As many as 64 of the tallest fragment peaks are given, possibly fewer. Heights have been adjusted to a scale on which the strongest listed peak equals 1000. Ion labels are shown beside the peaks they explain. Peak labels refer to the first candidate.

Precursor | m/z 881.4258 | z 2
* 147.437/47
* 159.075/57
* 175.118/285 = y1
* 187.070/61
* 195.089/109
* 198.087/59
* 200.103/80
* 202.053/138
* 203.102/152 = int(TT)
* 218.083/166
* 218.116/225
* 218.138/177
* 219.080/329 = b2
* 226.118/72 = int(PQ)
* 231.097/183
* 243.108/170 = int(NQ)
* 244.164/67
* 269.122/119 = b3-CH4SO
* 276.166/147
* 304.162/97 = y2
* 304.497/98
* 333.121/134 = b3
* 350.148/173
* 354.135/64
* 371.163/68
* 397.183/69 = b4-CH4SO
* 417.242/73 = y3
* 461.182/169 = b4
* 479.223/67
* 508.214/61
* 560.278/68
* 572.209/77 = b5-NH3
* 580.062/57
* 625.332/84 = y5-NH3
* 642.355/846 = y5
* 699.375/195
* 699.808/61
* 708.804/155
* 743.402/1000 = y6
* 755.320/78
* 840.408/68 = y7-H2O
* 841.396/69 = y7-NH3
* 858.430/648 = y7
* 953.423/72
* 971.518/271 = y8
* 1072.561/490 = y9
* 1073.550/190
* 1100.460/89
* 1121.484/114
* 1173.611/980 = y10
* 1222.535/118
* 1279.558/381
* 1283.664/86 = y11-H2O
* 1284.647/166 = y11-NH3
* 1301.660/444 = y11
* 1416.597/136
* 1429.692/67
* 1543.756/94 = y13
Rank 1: AM[+15.9949]NQQTTLDTPQLER (0.99)
Modified residues: oxidation on M2
Formula: C71H120N22O28S
Share of listed intensity explained: 65%
Bond coverage: 12 of 14
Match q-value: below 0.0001
Species: Homo sapiens
Residues the ladder does not order: A1-M2, P11-Q12

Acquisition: Species of origin: Homo sapiens. The study tests a T2A self-cleaving peptide and a non-cleavable mutant as matched controls for TurboID proximity labeling, so that the protein of interest is present in both experimental and control setups. It is applied to find interactors of the glucocorticoid receptor and the SARS-CoV-2 nucleocapsid and NSP7 proteins in doxycycline-inducible human cells. Sample details: material: cells; extract: streptavidin pull-down of biotinylated proteins. Digested with trypsin. Measurements were performed with Q Exactive HF as the instrument. These are deconvoluted peaks, so an ion of higher charge, the precursor included, can appear at its 1+ m/z.